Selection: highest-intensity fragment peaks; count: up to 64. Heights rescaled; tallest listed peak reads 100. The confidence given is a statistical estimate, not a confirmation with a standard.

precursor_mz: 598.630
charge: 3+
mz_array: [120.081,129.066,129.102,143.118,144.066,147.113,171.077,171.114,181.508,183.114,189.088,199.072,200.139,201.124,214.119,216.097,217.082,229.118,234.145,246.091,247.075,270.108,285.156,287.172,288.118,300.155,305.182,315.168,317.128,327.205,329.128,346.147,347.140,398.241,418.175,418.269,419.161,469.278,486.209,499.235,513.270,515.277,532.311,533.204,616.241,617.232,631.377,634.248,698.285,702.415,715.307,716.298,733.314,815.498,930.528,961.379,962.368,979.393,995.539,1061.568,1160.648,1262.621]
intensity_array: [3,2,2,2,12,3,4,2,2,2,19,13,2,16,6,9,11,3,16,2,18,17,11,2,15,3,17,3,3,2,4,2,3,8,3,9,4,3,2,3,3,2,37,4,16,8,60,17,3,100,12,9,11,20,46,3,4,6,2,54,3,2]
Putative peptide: DTAMNTVMDIAVNIASK
Est. probability: 99%
PTMs: none | Matched intensity: 93% | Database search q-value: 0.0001 | Protein: Delta(3,5)-Delta(2,4)-dienoyl-CoA isomerase, mitochondrial (LOC113505567, A0A7E5WV33) | Location: 229-245 | Order taken from the database: D1-T2
Peak annotations:
m/z 129.102: y(1)-H2O
m/z 143.118: AV-CO internal
m/z 147.113: y(1)
m/z 171.114: AV internal
m/z 189.088: a(2)
m/z 199.072: b(2)-H2O
m/z 201.124: y(4)-NH3 2+
m/z 214.119: VN internal
m/z 216.097: NT internal
m/z 217.082: b(2)
m/z 229.118: DI internal
m/z 234.145: y(2)
m/z 246.091: MN internal
m/z 247.075: MD internal
m/z 270.108: b(3)-H2O
m/z 285.156: AVN internal
m/z 287.172: y(3)-H2O
m/z 288.118: b(3)
m/z 300.155: DIA internal
m/z 305.182: y(3)
m/z 315.168: NTV internal
m/z 317.128: AMN internal
m/z 327.205: VNI internal
m/z 329.128: MNT-H2O internal
m/z 347.140: MNT internal
m/z 398.241: IAVN internal
m/z 418.175: TAMN internal
m/z 418.269: y(4)
m/z 419.161: b(4)
m/z 515.277: y(5)-NH3
m/z 532.311: y(5)
m/z 533.204: b(5)
m/z 616.241: b(6)-H2O
m/z 617.232: b(6)-NH3
m/z 631.377: y(6)
m/z 634.248: b(6)
m/z 702.415: y(7)
m/z 715.307: b(7)-H2O
m/z 716.298: b(7)-NH3
m/z 733.314: b(7)
m/z 815.498: y(8)
m/z 930.528: y(9)
m/z 961.379: b(9)-H2O
m/z 962.368: b(9)-NH3
m/z 979.393: b(9)
m/z 1061.568: y(10)
m/z 1160.648: y(11)

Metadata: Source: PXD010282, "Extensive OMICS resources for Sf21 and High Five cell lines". Species in the dataset: Spodoptera frugiperda and Trichoplusia ni. The sample: strain: High Five; material: cells; extract: tryptic peptides, high pH reversed-phase prefractionated; method: MaxQuant Andromeda peak list, HCD FTMS. The digest was prepared with trypsin. Fragment peaks have been charge-reduced to 1+ wherever their charge could be determined.